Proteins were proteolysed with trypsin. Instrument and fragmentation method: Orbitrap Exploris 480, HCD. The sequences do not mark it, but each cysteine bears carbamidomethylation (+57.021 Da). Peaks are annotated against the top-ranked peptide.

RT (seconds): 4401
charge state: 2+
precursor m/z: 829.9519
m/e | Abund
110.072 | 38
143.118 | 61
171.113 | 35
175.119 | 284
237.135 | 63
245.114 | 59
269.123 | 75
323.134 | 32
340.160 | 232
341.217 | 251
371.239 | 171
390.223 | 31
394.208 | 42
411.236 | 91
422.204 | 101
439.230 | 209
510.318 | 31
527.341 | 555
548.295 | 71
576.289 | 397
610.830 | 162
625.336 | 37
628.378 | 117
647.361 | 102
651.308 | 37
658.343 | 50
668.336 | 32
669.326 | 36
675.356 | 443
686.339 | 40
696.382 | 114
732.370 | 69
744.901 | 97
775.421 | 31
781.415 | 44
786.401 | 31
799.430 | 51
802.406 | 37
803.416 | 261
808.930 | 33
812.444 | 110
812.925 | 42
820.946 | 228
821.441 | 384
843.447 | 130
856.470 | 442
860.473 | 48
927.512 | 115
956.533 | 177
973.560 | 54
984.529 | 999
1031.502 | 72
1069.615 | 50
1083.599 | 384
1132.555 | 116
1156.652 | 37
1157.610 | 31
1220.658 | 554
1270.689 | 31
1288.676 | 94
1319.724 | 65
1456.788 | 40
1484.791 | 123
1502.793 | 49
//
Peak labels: y1 at 175.12; y3 at 371.24; y4 at 527.34; y7 at 860.47; y8 at 973.56; y13++ at 744.90; b2 at 171.11; b7 at 686.34; b8 at 799.43; b11 at 1132.56; b12 at 1288.68; b14 at 1484.79; y4-NH3 at 510.32; y5-NH3 at 625.34; y6-NH3 at 696.38; y7-NH3 at 843.45; y8-NH3 at 956.53; y9-NH3 at 1069.62; y10-NH3 at 1156.65; y11-NH3 at 1270.69; b7-H2O at 668.34; b7-NH3 at 669.33; b8-H2O at 781.42; a2 at 143.12; a14 at 1456.79; parent-H2O++ at 820.95; parent-NH3++ at 821.44
Candidate: GISNNSILFADRPVR
Est. probability: 90%
Precursor error: -0.5 ppm
Matched intensity: 34%
Bond coverage: 6 of 14
Source protein: Uncharacterized protein (RL1150, Q1MK61)
Position in protein: 72-86
Organism: Rhizobium johnstonii